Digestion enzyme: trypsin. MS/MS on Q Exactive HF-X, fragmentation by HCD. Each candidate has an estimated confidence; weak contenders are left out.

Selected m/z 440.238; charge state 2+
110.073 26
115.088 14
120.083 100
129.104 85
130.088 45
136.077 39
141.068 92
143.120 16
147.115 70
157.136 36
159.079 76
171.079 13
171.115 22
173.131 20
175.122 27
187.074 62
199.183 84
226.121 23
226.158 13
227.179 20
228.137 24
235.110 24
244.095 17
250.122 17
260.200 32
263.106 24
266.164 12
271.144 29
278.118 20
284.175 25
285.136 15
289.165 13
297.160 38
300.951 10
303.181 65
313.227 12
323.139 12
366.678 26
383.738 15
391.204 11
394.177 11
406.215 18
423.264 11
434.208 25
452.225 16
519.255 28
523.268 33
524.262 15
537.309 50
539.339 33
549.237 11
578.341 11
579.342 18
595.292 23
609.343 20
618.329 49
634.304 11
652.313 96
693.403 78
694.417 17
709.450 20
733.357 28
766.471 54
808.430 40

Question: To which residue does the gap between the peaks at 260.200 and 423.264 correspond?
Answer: Difference 163.064, in line with tyrosine (Y) (residue mass 163.063).

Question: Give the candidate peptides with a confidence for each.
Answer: ADGVNYIK - 99%

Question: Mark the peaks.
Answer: 129.104 is y1-H2O+, 130.088 is y1-NH3+, 136.077 is Y immonium, 147.115 is y1+, 159.079 is a2+, 187.074 is b2+, 244.095 is b3+, 260.200 is y2+, 271.144 is int(GVN), 391.204 is int(NYI), 423.264 is y3+, 434.208 is int(GVNY), 537.309 is y4+, 693.403 is y6+, 733.357 is b7+, 808.430 is y7+